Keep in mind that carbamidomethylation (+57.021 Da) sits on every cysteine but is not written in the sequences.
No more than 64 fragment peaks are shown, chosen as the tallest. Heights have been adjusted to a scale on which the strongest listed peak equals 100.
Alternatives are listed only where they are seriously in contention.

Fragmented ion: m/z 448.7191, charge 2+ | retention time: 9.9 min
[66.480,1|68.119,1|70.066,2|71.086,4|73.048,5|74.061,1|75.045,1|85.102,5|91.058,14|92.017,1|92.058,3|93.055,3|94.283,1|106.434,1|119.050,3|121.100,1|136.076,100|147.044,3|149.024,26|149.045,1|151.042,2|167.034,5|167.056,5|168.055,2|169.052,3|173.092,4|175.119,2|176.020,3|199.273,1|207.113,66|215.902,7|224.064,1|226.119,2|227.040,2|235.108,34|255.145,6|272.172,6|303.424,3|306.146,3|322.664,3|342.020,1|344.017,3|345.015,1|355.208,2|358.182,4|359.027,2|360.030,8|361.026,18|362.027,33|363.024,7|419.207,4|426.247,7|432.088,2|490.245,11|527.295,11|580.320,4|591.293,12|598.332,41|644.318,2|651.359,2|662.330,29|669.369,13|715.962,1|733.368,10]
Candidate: YAATAM[Oxidation]PR 99%
Modified residues: oxidation on M6; Chemical formula: C38H61N11O12S; Monoisotopic mass: 895.4222 Da; Intensity explained: 66%; Bond coverage: 7 of 7; Protein: Plastocyanin-like domain-containing protein (NITINOP_0723, A0A0S4KVS0); Organism: Candidatus Nitrospira; Order not shown by the fragments: none
What each peak is:
Imm-P	70.066
Imm-T	74.061
Imm-Y	136.076
internal-AT	173.092
y1	175.119
a2	207.113
b2	235.108
y2-NH3	255.145
y2	272.172
b3	306.146
y6-H2O(2+)	322.664
y3-CH4SO	355.208
y7-H2O(2+)	358.182
y3	419.207
y4-CH4SO	426.247
y4	490.245
y5-CH4SO	527.295
y5	591.293
y6-CH4SO	598.332
y6-H2O	644.318
y6	662.330
y7-CH4SO	669.369
y7	733.368

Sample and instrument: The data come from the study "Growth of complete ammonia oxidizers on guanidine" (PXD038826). The sample was taken from Candidatus Nitrospira inopinata. Protease used: trypsin. Recorded with HCD fragmentation (instrument: Q Exactive HF).